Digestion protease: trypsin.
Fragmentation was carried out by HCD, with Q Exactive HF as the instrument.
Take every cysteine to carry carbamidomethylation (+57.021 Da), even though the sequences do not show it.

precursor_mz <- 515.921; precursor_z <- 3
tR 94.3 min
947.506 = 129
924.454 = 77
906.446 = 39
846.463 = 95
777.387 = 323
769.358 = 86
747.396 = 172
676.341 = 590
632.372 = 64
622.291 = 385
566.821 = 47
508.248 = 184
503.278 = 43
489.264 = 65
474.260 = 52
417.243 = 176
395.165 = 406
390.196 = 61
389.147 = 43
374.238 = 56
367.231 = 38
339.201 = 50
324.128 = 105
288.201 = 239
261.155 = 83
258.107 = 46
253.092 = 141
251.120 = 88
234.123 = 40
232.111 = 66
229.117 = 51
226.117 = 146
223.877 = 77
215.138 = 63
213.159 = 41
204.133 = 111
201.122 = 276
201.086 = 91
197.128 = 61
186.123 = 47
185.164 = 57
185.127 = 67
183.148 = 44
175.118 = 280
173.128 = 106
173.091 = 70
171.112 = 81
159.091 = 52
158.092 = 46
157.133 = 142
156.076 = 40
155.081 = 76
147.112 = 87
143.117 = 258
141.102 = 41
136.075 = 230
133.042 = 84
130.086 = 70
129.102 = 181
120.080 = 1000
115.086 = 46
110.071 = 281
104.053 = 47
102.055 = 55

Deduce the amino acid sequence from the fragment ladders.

Precursor m/z = 515.921, charge = 3+, neutral mass = 1544.741 Da.

y ladder, starting at 19.018 for water plus a proton, read from the C-terminus:
y1 175.118: +156.100 = R
y2 288.201: +113.083 = L/I
y3 417.243: +129.042 = E
y5 676.341: +259.098 = possibly C(+57.02) + V, or M + Q
y6 777.387: +101.046 = T
y7 924.454: +147.067 = F
What is left from the last y ion to MH+: 621.29 = a gap, left open

b-ion ladder, read starting at the N-terminus, from a single proton (1.007):
b2 253.092: +252.085 = possibly D + H
b3 324.128: +71.036 = A
b4 395.165: +71.037 = A
b5 508.248: +113.083 = L/I
b6 622.291: +114.043 = N
b7 769.358: +147.067 = F

These steps get as far as (252.085 Da)AALNFT(259.098 Da)ELR, leaving the gaps open. Each L may be isoleucine.

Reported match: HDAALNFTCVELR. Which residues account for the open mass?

HD weighs 252.086, for the gap of 252.085.
C(cam)V weighs 259.099, for the gap of 259.098.
The whole peptide comes to 1544.741 Da, against 1544.741 measured.

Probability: 99%
Identified fragments: 120.080 = imm(F), 676.341 = y5, 395.165 = b4, 622.291 = b6, 777.387 = y6, 110.071 = imm(H), 175.118 = y1, 201.122 = int(VE-CO), 288.201 = y2, 508.248 = b5, 417.243 = y3, 157.133 = int(AL-CO), 253.092 = b2, 324.128 = b3, 769.358 = b7, 133.042 = imm(C(cam)), 924.454 = y7, 185.127 = int(AL), 102.055 = imm(E), 229.117 = int(VE), 158.092 = y1-NH3, 258.107 = int(DAA), 389.147 = int(CVE), 906.446 = y7-H2O